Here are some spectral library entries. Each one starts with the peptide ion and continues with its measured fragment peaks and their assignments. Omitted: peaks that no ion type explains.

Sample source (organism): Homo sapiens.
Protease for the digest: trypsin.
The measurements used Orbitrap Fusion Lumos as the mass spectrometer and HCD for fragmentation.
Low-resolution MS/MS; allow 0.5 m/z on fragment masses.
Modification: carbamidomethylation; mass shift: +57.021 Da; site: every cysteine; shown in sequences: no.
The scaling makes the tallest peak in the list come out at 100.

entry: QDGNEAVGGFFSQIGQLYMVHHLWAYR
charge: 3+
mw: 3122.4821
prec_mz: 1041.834
peakList:
  - [1205.8, 100, "y_20++"]
  - [1255.4, 62, "y_21++"]
  - [159.1, 60, "immonium W"]
  - [527.2, 52, "b_5-NH3"]
  - [982.5, 52, "y_7"]
  - [1375.7, 50, "y_10"]
  - [1673.8, 45, "y_13"]
  - [1674.8, 43, "y_13 13C"]
  - [595.4, 38, "y_4"]
  - [845.5, 37, "y_6"]
  - [1081.6, 32, "y_8"]
  - [409.3, 32, "y_3"]
  - [1290.9, 32, "y_22++"]
  - [1212.6, 31, "y_9"]
  - [398.2, 29, "b_4-NH3"]
  - [1177.4, 28, "y_19++"]
  - [708.4, 26, "y_5"]
  - [1376.7, 24, "y_10 13C"]
  - [1075.4, 24, "y_17++"]
  - [1488.7, 23, "y_11"]
  - [244.1, 23, "b_2"]
  - [1001.6, 22, "y_16++"]
  - [894.2, 22, "y_14++"]
  - [846.4, 22, "y_6 13C"]
  - [1213.6, 21, "y_9 13C"]
  - [1148.9, 21, "y_18++"]
  - [983.5, 20, "y_7 13C"]
  - [1035.9, 20, "prec-H2O+++"]
  - [301.2, 19, "b_3"]
  - [1122.7, 18, "b_11"]
  - [1489.7, 17, "y_11 13C"]
  - [526.2, 17, "b_5-H2O"]
  - [615.2, 16, "b_6"]
  - [175.1, 16, "y_1"]
Posterior probability: 99%

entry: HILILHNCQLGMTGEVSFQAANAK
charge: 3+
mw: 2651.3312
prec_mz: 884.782
peakList:
  - [223.2, 100, "a_2"]
  - [650.6, 86, "b_11++"]
  - [251.2, 84, "b_2"]
  - [565.6, 75, "b_9++"]
  - [836.5, 68, "y_8"]
  - [1121.6, 61, "y_11"]
  - [1410.7, 47, "y_14"]
  - [1222.7, 45, "y_12"]
  - [1411.7, 42, "y_14 13C"]
  - [364.3, 39, "b_3"]
  - [403.3, 39, "y_4"]
  - [935.6, 37, "y_9"]
  - [1122.6, 35, "y_11 13C"]
  - [1223.7, 35, "y_12 13C"]
  - [501.5, 34, "b_8++"]
  - [622.0, 34, "b_10++"]
  - [474.3, 32, "y_5"]
  - [837.5, 32, "y_8 13C"]
  - [859.8, 29, "b_15++"]
  - [477.4, 28, "b_4"]
  - [1202.0, 27, "y_22++"]
  - [749.5, 25, "y_7"]
  - [346.2, 24, "b_3-H2O"]
  - [936.6, 24, "y_9 13C"]
  - [332.2, 24, "y_3"]
  - [602.5, 22, "y_6"]
  - [590.4, 21, "b_5"]
  - [766.5, 20, "b_13++"]
  - [716.2, 16, "b_12++"]
  - [1242.8, 14, "b_10"]
  - [727.5, 14, "b_6"]
  - [943.7, 14, "b_17-H2O++"]
  - [1523.8, 14, "y_15"]
  - [1299.7, 14, "b_11"]
  - [841.5, 14, "b_7"]
  - [757.6, 14, "b_13-H2O++"]
  - [421.5, 14, "b_7++"]
  - [1129.7, 14, "b_9"]
  - [1064.6, 13, "y_10"]
Posterior probability: 99%

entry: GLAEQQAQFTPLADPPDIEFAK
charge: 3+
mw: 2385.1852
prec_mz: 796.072
peakList:
  - [916.5, 100, "y_8"]
  - [917.5, 60, "y_8 13C"]
  - [458.8, 27, "y_8++"]
  - [819.5, 22, "y_7"]
  - [183.2, 19, "y_3++"]
  - [1031.5, 17, "y_9"]
  - [1312.7, 14, "y_12"]
  - [1102.6, 13, "y_10"]
  - [1313.6, 13, "y_12 13C"]
  - [1032.5, 11, "y_9 13C"]
  - [820.5, 11, "y_7 13C"]
  - [1074.5, 10, "b_10"]
  - [1103.5, 10, "y_10 13C"]
  - [1057.5, 9, "b_10-NH3"]
  - [826.4, 9, "b_8"]
  - [242.2, 9, "b_3"]
  - [1056.5, 9, "b_10-H2O"]
  - [607.4, 8, "y_5"]
  - [1075.6, 7, "b_10 13C"]
  - [171.2, 7, "b_2"]
  - [410.4, 7, "y_7++"]
  - [365.3, 6, "y_3"]
  - [973.5, 6, "b_9"]
  - [627.4, 5, "b_6"]
  - [201.2, 5, "y_2-NH3"]
  - [494.3, 5, "y_4"]
  - [371.3, 5, "b_4"]
  - [827.5, 5, "b_8 13C"]
  - [898.5, 5, "y_8-H2O"]
  - [974.5, 4, "b_9 13C"]
  - [956.5, 4, "b_9-NH3"]
  - [1058.5, 4, "b_10-NH3 13C"]
  - [1215.6, 4, "y_11"]
  - [809.4, 4, "b_8-NH3"]
Posterior probability: 99%